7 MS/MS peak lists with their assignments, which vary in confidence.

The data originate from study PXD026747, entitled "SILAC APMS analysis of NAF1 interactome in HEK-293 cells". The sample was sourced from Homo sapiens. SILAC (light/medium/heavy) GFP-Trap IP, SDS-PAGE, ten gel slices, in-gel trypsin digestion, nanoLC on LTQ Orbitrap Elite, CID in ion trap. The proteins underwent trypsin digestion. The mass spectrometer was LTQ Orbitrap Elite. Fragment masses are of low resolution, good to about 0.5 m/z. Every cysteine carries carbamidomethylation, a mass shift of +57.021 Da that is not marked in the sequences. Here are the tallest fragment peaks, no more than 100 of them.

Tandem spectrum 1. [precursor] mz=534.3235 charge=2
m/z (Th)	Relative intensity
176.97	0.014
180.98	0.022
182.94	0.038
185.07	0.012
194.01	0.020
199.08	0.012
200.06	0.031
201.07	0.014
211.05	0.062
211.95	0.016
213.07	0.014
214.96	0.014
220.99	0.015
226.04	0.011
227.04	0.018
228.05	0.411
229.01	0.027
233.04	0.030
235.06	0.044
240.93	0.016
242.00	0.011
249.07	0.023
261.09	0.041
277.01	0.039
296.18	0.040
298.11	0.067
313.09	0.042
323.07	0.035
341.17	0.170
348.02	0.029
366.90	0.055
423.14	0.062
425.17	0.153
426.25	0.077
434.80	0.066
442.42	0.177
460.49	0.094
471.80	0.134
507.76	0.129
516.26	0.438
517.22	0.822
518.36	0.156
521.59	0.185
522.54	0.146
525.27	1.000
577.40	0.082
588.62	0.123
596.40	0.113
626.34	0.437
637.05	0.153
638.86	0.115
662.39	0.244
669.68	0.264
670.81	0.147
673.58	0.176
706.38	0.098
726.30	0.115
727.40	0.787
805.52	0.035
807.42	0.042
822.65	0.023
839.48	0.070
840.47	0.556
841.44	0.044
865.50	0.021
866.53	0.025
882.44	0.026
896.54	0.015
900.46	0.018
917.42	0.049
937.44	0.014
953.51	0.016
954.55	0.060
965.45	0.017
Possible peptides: {"LNITSLQFK[Label:2H(4)]": "confident"}
Calculated monoisotopic mass: 1066.6325 Da; Protein match: DNA-directed RNA polymerase I subunit RPA43 (POLR1F, Q3B726); Location: 198-206
Peak assignments: [(298.11, "y2"), (426.25, "y3"), (626.34, "y5"), (727.40, "y6"), (840.47, "y7"), (954.55, "y8"), (228.05, "b2"), (341.17, "b3"), (917.42, "b8"), (211.05, "b2-17"), (425.17, "b4-17"), (200.06, "a2"), (525.27, "precursor-18^2"), (841.44, "y7 M+1")]

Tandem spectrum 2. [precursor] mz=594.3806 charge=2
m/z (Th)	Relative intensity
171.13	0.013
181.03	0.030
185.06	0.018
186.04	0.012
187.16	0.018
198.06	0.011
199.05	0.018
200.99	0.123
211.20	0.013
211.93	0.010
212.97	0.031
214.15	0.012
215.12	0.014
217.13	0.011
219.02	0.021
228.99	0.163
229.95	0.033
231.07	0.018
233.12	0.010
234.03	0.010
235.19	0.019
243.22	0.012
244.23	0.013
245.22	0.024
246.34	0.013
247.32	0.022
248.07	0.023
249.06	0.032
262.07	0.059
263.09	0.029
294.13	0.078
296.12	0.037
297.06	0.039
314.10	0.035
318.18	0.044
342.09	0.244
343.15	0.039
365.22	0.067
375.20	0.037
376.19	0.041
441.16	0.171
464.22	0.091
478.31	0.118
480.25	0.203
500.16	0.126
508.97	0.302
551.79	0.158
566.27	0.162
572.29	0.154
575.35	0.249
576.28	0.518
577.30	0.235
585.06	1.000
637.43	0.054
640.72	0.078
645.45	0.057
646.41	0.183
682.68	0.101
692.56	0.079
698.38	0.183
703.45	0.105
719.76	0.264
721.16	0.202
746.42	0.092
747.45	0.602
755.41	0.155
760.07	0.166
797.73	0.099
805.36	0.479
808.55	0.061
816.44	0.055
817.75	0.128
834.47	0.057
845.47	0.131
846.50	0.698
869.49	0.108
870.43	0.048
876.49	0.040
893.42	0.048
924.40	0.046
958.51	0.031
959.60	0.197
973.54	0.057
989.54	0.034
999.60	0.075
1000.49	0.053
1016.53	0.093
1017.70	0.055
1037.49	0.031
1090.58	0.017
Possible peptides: {"DLIVTPATILK[Label:2H(4)]": "confident"}
Calculated monoisotopic mass: 1186.7475 Da; Protein match: Branched-chain-amino-acid aminotransferase, cytosolic (BCAT1, P54687); Location: 29-39
Peak assignments: [(478.31, "y4"), (646.41, "y6"), (747.45, "y7"), (846.50, "y8"), (959.60, "y9"), (480.25, "y9^2"), (228.99, "b2"), (342.09, "b3"), (441.16, "b4"), (924.40, "b9"), (1037.49, "b10"), (200.99, "a2"), (314.10, "a3"), (585.06, "precursor-18^2")]

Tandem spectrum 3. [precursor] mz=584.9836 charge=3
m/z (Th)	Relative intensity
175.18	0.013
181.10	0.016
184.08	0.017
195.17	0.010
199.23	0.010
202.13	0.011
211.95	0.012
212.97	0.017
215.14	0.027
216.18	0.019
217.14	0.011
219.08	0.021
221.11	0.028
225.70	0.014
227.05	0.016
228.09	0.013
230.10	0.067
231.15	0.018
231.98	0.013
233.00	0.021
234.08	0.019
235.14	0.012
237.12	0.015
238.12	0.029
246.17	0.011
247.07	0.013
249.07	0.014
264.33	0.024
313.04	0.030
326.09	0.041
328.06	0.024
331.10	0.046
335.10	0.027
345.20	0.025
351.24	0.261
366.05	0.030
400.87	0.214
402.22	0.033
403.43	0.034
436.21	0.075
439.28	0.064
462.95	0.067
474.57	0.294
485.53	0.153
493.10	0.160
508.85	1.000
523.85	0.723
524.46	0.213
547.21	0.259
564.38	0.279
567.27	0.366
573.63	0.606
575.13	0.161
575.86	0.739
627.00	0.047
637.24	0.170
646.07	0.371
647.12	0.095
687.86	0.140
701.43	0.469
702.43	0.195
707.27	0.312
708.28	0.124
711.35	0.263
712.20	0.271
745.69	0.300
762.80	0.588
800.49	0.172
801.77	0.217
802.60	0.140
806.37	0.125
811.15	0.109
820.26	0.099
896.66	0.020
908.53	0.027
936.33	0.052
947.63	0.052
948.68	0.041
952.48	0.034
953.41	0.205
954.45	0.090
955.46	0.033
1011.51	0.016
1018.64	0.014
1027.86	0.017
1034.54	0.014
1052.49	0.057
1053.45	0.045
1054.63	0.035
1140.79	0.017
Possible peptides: {"NDTK[Label:2H(4)]EDVFVHQTAIK[Label:2H(4)]": "confident"}
Calculated monoisotopic mass: 1751.9294 Da
Peak assignments: [(264.33, "y2"), (436.21, "y4"), (564.38, "y5"), (701.43, "y6"), (351.24, "y6^2"), (800.49, "y7"), (400.87, "y7^2"), (947.63, "y8"), (474.57, "y8^2"), (523.85, "y9^2"), (646.07, "y11^2"), (712.20, "y12^2"), (762.80, "y13^2"), (508.85, "y13^3"), (820.26, "y14^2"), (230.10, "b2"), (331.10, "b3"), (707.27, "b6"), (806.37, "b7"), (953.41, "b8"), (1052.49, "b9"), (745.69, "b13^2"), (801.77, "b14^2"), (811.15, "y14-18^2"), (313.04, "b3-18"), (702.43, "y6 M+1"), (708.28, "b6 M+1"), (954.45, "b8 M+1"), (1053.45, "b9 M+1")]

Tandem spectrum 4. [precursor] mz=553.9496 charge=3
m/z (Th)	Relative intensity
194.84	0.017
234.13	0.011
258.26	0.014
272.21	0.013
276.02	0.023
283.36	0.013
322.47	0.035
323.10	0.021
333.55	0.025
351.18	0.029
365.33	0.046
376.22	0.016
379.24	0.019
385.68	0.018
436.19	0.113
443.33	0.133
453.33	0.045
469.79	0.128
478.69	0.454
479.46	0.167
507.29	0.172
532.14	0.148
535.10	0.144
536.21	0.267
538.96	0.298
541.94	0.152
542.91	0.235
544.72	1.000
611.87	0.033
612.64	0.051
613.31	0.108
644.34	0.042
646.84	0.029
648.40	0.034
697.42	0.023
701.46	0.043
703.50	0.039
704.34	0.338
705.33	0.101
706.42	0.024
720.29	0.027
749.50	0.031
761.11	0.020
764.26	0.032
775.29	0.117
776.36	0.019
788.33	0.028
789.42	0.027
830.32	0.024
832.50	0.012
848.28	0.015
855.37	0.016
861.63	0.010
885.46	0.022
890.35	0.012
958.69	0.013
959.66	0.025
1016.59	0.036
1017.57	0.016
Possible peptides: {"R[Label:13C(6)]PQGGSDAPSGHAAPSR[Label:13C(6)]": "confident"}
Calculated monoisotopic mass: 1658.8276 Da; Protein match: Isoform 2 of Zinc finger protein 414 (ZNF414, Q96IQ9-2); Location: 299-315
Peak assignments: [(365.33, "y3"), (436.19, "y4"), (507.29, "y5"), (644.34, "y6"), (701.46, "y7"), (351.18, "y7^2"), (788.33, "y8"), (885.46, "y9"), (443.33, "y9^2"), (478.69, "y10^2"), (536.21, "y11^2"), (749.50, "y16^2"), (704.34, "b7"), (775.29, "b8"), (959.66, "b10"), (1016.59, "b11"), (648.40, "b14^2"), (469.79, "y10-18^2"), (705.33, "b7 M+1"), (776.36, "b8 M+1"), (1017.57, "b11 M+1")]

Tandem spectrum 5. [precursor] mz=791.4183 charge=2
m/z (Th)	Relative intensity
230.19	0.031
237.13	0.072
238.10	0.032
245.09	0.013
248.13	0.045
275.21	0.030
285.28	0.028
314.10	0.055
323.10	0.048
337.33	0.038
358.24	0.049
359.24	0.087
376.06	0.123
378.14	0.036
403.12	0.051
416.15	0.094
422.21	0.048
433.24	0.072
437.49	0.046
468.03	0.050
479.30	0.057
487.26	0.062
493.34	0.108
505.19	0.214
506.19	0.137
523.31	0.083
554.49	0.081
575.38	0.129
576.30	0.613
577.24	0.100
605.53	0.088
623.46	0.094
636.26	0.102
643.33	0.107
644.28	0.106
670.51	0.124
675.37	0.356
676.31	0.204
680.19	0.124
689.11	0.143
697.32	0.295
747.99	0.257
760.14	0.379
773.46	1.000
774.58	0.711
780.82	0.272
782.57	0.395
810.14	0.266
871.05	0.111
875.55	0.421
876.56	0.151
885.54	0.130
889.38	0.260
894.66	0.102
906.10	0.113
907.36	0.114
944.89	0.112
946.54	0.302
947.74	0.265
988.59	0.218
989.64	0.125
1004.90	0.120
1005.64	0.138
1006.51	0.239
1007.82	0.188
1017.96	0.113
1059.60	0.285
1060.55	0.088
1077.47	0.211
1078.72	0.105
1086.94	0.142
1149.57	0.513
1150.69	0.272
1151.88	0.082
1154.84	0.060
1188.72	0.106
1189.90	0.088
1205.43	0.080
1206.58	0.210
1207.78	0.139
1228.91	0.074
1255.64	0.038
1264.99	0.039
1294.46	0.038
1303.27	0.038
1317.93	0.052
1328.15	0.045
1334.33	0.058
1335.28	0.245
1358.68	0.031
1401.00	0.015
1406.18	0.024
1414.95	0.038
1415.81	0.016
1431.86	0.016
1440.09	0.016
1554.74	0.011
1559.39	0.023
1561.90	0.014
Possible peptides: {"TYEEIASLVAEQPK[Label:2H(4)]": "confident"}
Calculated monoisotopic mass: 1580.8236 Da; Protein match: Sorting nexin-9 (SNX9, Q9Y5X1); Location: 470-483
Peak assignments: [(248.13, "y2"), (576.30, "y5"), (675.37, "y6"), (875.55, "y8"), (946.54, "y9"), (1059.60, "y10"), (1188.72, "y11"), (523.31, "b4"), (636.26, "b5"), (907.36, "b8"), (1006.51, "b9"), (1077.47, "b10"), (1206.58, "b11"), (230.19, "y2-18"), (358.24, "y3-18"), (359.24, "y3-17"), (487.26, "y4-18"), (889.38, "b8-18"), (237.13, "a2"), (505.19, "b4-18 or y4"), (782.57, "precursor-18^2"), (577.24, "y5 M+1"), (676.31, "y6 M+1"), (876.56, "y8 M+1"), (1060.55, "y10 M+1"), (1189.90, "y11 M+1"), (1207.78, "b11 M+1")]

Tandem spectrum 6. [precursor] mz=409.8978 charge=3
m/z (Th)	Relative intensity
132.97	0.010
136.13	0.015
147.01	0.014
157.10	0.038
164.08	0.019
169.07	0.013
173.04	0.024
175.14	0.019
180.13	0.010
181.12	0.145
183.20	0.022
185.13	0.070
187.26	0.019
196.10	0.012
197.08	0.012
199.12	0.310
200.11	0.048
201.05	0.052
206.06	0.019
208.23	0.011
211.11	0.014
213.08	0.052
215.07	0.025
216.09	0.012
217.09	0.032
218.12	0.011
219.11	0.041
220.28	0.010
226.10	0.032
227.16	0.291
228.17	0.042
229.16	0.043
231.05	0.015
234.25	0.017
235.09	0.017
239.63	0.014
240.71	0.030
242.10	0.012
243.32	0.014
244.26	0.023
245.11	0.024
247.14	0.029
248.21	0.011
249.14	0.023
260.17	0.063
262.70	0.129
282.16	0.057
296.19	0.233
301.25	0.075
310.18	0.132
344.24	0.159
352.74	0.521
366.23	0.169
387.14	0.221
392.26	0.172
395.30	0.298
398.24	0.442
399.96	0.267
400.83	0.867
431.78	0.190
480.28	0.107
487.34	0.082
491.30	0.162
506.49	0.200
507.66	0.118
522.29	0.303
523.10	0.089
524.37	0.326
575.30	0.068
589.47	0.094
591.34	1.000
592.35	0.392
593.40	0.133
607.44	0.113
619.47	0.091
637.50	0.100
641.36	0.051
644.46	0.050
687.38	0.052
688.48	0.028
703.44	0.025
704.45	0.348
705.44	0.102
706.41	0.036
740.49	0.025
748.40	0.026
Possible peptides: {"IHDPQLLTER[Label:13C(6)]": "confident"}
Calculated monoisotopic mass: 1226.6715 Da; Protein match: Aspartate--tRNA ligase, cytoplasmic (DARS1, P14868); Location: 432-441
Peak assignments: [(181.12, "y1"), (310.18, "y2"), (524.37, "y4"), (262.70, "y4^2"), (637.50, "y5"), (431.78, "y7^2"), (366.23, "b3"), (591.34, "b5"), (296.19, "b5^2"), (704.45, "b6"), (352.74, "b6^2"), (619.47, "y5-18"), (480.28, "y8-18^2"), (687.38, "b6-17"), (592.35, "b5 M+1"), (688.48, "b6-17 M+1"), (705.44, "b6 M+1")]

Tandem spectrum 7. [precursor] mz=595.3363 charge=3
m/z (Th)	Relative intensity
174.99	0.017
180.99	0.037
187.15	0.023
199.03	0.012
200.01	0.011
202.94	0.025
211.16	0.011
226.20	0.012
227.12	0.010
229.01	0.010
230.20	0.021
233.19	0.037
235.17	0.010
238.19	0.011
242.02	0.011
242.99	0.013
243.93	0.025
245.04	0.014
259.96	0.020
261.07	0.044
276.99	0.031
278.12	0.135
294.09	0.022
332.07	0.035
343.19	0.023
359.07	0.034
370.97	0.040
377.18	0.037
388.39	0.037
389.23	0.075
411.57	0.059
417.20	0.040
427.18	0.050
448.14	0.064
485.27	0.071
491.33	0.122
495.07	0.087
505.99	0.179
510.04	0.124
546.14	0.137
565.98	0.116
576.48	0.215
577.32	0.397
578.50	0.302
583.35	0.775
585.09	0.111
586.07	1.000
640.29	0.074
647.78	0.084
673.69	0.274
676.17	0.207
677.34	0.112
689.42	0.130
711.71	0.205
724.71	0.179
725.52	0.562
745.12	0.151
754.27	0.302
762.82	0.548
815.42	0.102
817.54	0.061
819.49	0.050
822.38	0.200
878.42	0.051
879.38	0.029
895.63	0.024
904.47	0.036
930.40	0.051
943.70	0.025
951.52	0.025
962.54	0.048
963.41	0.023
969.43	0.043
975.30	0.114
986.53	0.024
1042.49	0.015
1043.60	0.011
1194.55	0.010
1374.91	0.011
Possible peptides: {"K[Label:2H(4)]LVGSVNLFSDENVPR[Label:13C(6)]": "likely"}
Peak assignments: [(180.99, "y1"), (278.12, "y2"), (377.18, "y3"), (491.33, "y4"), (822.38, "y7"), (969.43, "y8"), (485.27, "y8^2"), (815.42, "b8"), (962.54, "b9"), (647.78, "b12^2"), (754.27, "b14^2"), (261.07, "y2-17"), (951.52, "y8-18"), (817.54, "y15-18^2"), (745.12, "b14-18^2"), (711.71, "y13-18^2 or y13-17^2"), (963.41, "b9 M+1")]